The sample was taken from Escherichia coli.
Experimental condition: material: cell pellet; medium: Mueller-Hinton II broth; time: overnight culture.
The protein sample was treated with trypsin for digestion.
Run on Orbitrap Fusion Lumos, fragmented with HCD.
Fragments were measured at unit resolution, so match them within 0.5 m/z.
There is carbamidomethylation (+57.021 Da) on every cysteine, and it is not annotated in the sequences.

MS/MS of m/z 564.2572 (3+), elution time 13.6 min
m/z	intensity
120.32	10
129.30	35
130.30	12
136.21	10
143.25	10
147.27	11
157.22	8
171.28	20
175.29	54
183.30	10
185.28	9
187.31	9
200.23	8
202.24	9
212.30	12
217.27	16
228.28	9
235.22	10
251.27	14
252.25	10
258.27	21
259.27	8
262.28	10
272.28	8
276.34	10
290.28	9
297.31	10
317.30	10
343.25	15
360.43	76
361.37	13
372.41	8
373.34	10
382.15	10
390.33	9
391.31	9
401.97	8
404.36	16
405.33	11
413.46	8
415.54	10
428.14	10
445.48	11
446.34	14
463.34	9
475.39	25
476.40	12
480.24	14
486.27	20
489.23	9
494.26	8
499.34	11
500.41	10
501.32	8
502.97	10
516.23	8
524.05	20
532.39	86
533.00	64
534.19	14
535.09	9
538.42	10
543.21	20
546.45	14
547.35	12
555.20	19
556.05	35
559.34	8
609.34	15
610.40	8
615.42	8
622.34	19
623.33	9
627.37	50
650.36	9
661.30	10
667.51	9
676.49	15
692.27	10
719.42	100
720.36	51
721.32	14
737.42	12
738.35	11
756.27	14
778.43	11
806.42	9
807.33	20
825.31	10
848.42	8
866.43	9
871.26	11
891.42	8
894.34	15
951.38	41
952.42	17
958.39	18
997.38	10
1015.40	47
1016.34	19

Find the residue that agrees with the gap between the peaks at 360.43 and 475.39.
The residue mass of aspartate (D) is 115.03, which matches the gap of 114.96.

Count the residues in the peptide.
14 residues.

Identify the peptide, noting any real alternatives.
M[Oxidation]KEFGESM[Oxidation]PFDGKR
Confidence: confident, 99%
Not ruled out: nothing close

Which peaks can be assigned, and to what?
719.42 y6, 360.43 y3, 533.00 y9-H2O^2, 175.29 y1, 720.36 y6 isotope, 475.39 y4, 258.27 b2-H2O, 622.34 y5, 609.34 b5, 361.37 y3 isotope, 825.31 b7, 120.32 immonium F, 276.34 b2, 623.33 y5 isotope, 866.43 y7, 413.46 b7^2

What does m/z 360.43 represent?
m/z 360.43: y3, the last 3 residues (GKR), charge 1+.

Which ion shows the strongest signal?
The peak at m/z 719.42 is assigned to y6, which represents the last 6 residues (PFDGKR), charge 1+.

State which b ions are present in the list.
b2, b5 and b7.

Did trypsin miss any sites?
Missed cleavages: 2; C-terminal to K2 and K13.